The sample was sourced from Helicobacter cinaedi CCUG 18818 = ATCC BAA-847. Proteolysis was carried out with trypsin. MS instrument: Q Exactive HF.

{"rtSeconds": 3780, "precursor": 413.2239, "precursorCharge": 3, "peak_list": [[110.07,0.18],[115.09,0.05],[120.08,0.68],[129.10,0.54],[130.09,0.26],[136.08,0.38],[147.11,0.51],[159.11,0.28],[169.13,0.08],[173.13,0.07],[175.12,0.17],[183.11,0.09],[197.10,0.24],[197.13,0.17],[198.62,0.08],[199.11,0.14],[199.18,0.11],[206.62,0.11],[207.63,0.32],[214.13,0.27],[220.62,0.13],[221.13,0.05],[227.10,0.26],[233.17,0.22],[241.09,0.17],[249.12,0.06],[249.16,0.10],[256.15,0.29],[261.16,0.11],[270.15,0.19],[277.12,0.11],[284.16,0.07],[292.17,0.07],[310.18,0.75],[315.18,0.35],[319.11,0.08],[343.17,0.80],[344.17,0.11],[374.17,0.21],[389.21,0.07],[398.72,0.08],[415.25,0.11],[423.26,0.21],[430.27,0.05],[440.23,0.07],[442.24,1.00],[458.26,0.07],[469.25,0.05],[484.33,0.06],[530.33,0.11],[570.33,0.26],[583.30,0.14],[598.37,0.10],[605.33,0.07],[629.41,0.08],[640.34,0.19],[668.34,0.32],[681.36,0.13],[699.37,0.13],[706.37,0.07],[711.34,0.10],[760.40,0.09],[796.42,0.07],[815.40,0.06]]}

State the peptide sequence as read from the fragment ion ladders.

Precursor: m/z 413.2239; charge: 3+; neutral mass: 1236.650 Da.

From a start of water plus a proton (19.018), the y ions read from the C-terminal end:
y1 147.11: +128.09 = K
y2 310.18: +163.07 = Y
y3 423.26: +113.08 = L/I
y4 570.33: +147.07 = F
y5 699.37: +129.04 = E
y6 796.42: +97.05 = P
The whole peptide (MH+) lies 441.24 above the last y ion, matching a gap of unknown composition

For the b series, read from the N-terminus and start from a proton (1.007):
b2 214.13: +213.12 = maybe G + R, or N + V; order not shown
b3 343.17: +129.04 = E
b4 442.24: +99.07 = V
b6 668.34: +226.10 = maybe E + P; order not shown
b7 815.40: +147.06 = F
What is left from the last b ion to MH+ less water: 404.25 = a gap of unknown composition

Reading, N- to C-terminus: {213.12}EVPEFLYK (unresolved stretches are given as masses). L = Leu or Ile.

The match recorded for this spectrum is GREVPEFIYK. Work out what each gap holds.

GR accounts for the 213.12 gap (calc. 213.123).
Its calculated mass is 1236.650 Da, and the precursor gives 1236.650.

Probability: 99%
Explained peaks: 147.11 [y1] | 310.18 [y2] | 423.26 [y3] | 570.33 [y4] | 699.37 [y5] | 796.42 [y6] | 398.72 [y6(2+)] | 214.13 [b2] | 343.17 [b3] | 442.24 [b4] | 270.15 [b5(2+)] | 668.34 [b6] | 815.40 [b7] | 129.10 [y1-H2O] | 130.09 [y1-NH3] | 292.17 [y2-H2O] | 681.36 [y5-H2O] | 197.10 [b2-NH3] | 315.18 [a3] | 640.34 [a6] | 169.13 [internal-VP-CO] | 197.13 [internal-VP] | 199.11 [internal-PE-CO] | 227.10 [internal-PE] | 233.17 [internal-FI-CO] | 249.12 [internal-EF-CO] | 261.16 [internal-FI] | 277.12 [internal-EF] | 374.17 [internal-PEF] | 120.08 [immonium F] | 136.08 [immonium Y]